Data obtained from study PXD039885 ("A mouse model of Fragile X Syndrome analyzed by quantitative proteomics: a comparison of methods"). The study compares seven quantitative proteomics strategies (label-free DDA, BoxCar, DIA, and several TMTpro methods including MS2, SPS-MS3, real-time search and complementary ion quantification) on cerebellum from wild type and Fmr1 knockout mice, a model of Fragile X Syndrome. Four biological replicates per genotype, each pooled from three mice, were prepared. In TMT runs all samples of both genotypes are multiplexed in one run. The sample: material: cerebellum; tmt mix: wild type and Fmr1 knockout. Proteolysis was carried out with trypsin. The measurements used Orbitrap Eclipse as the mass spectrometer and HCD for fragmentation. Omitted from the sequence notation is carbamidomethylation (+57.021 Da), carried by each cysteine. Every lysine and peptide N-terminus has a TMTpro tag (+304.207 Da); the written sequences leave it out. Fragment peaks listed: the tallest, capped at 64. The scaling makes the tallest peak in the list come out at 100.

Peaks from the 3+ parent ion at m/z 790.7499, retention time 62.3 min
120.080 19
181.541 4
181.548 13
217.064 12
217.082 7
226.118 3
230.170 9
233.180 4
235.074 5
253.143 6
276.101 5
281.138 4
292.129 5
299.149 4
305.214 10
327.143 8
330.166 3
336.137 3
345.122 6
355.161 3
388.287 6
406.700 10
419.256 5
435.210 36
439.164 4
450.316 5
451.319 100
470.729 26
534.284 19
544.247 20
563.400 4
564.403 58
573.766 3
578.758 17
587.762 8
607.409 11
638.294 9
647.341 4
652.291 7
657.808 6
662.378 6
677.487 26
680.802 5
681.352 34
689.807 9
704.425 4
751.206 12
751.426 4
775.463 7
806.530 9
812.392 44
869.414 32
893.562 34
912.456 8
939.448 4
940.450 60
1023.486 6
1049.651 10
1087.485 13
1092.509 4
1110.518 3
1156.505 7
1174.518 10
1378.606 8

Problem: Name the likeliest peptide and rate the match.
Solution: NDFMGAM(+15.99)SFGVSELLK (99%)

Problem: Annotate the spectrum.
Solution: F immonium at 120.080, internal M(+15.99)S-18 at 217.064, internal SE at 217.082, internal M(+15.99)S at 235.074, internal GAM(+15.99) at 276.101, internal SFG at 292.129, intact tag at 305.214, internal SEL at 330.166, internal FMG at 336.137, b1 at 419.256, internal M(+15.99)SFG at 439.164, y1 at 451.319, b2 at 534.284, y2 at 564.403, y3 at 677.487, b3 at 681.352, y4 at 806.530, b4 at 812.392, b5 at 869.414, y5 at 893.562, a6 at 912.456, b6 at 940.450, b7-64 at 1023.486, y7 at 1049.651, b7 at 1087.485, b8-64 at 1110.518, b8-18 at 1156.505, b8 at 1174.518, b10 at 1378.606

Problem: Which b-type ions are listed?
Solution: b1, b2, b3, b4, b5, b6, b7, b8 and b10.

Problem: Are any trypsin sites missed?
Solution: No.